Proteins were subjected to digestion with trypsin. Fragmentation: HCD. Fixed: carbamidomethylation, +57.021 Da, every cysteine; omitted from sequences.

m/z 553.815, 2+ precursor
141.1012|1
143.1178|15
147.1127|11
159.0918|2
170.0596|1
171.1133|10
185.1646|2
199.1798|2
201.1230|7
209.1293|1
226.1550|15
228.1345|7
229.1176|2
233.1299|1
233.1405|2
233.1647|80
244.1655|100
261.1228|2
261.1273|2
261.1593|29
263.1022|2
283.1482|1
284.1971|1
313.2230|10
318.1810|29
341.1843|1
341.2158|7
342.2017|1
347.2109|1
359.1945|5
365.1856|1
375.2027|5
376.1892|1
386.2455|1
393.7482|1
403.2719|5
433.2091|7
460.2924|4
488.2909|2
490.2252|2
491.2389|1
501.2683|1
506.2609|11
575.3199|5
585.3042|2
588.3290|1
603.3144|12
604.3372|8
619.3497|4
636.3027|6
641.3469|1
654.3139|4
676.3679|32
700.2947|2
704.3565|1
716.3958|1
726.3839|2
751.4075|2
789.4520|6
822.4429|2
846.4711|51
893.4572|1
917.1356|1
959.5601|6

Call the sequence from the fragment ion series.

Neutral mass 1105.615 Da (precursor m/z 553.815, 2+).

y ions read from the C-terminal end; the starting point is water plus a proton (19.018):
y1 147.1127: +128.0949 = K
y2 244.1655: +97.0528 = P
y3 359.1945: +115.0290 = D
y4 506.2609: +147.0664 = F
y5 619.3497: +113.0888 = L/I
y6 676.3679: +57.0182 = G
y7 789.4520: +113.0841 = L/I
y8 846.4711: +57.0191 = G
y9 959.5601: +113.0890 = L/I
From the final y ion to the whole peptide (MH+): 147.06 = F

In the b series, reading runs from the N-terminus and begins at a proton (1.007):
b2 261.1593: +260.1520 = a mass that would fit F + L/I
b3 318.1810: +57.0217 = G
b5 488.2909: +170.1099 = a mass that would fit A + V, or G + L/I

Match: FLGIGIFDPK, calculated mass 1105.617 Da. The mass differences alone cannot distinguish L from I.

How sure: 99%
Matched peaks: 143.1178 int(LG-CO); 147.1127 y1; 171.1133 int(LG); 226.1550 y2-H2O; 228.1345 int(GIG); 233.1647 a2; 244.1655 y2; 261.1593 b2; 263.1022 int(FD); 284.1971 int(LGI); 318.1810 b3; 341.1843 y3-H2O; 341.2158 int(LGIG); 359.1945 y3; 376.1892 int(IFD); 433.2091 int(GIFD); 460.2924 a5; 488.2909 b5; 506.2609 y4; 619.3497 y5; 676.3679 y6; 789.4520 y7; 846.4711 y8; 959.5601 y9